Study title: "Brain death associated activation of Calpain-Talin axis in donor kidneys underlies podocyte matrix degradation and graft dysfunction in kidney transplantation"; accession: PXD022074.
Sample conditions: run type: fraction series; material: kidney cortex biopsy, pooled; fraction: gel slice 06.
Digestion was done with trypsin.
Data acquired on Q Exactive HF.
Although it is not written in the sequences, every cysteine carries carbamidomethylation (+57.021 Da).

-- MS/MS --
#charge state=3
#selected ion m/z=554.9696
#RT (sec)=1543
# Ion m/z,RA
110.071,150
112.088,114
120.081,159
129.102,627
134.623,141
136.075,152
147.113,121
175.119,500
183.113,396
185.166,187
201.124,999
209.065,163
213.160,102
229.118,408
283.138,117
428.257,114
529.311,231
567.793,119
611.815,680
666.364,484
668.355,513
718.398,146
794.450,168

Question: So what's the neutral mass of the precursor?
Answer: That works out to 1661.887 Da: (m/z − 1.00728) × 3.

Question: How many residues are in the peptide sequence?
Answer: Number of residues: 15.

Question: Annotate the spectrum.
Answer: 110.071 immonium H, 175.119 y(1), 185.166 VI-CO internal, 201.124 a(2), 213.160 VI internal, 229.118 b(2), 428.257 y(4), 529.311 y(5), 567.793 b(10)^2+, 611.815 y(11)^2+, 666.364 y(6), 668.355 y(12)^2+, 794.450 y(7)

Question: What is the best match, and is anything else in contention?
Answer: EVVIAQNDKHTGPVR
Est. probability: 0.99

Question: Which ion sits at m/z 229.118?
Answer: It is b(2) at m/z 229.118: the first 2 residues (EV), charge 1+.

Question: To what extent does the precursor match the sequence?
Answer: The deviation from the calculated m/z of 554.9689 is +1.2 ppm.

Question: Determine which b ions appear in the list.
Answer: b2 and b10.

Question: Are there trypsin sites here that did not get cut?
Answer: The missed-cleavage count is 1, with no cut after K9.